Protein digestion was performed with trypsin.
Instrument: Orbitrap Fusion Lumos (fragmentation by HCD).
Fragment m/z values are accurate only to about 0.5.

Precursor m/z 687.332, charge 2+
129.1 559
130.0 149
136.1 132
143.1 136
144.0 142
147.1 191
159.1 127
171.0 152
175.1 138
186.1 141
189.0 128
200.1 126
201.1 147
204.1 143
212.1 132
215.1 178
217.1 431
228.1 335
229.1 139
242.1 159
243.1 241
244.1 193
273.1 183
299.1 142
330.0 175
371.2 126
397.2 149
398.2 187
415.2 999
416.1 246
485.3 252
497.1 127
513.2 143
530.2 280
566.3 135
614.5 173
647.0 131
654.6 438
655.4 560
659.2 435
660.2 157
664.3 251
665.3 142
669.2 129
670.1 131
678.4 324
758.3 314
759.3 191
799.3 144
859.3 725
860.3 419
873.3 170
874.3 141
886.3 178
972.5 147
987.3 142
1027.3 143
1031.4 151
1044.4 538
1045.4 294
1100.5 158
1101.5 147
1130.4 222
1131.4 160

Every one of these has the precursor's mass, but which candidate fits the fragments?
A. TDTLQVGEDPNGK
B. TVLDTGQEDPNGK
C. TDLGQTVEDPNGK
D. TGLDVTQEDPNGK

The answer is C.

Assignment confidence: 99%
Explained peaks:
129.1: y1-H2O
147.1: y1
186.1: y2-H2O
189.0: a2
204.1: y2
217.1: b2
330.0: b3
397.2: y4-H2O
398.2: y4-NH3
415.2: y4
416.1: y4 13C
497.1: b5-H2O
513.2: y5-NH3
530.2: y5
659.2: y6
660.2: y6 13C
678.4: precursor-H2O²⁺
758.3: y7
759.3: y7 13C
859.3: y8
860.3: y8 13C
987.3: y9
1044.4: y10
1045.4: y10 13C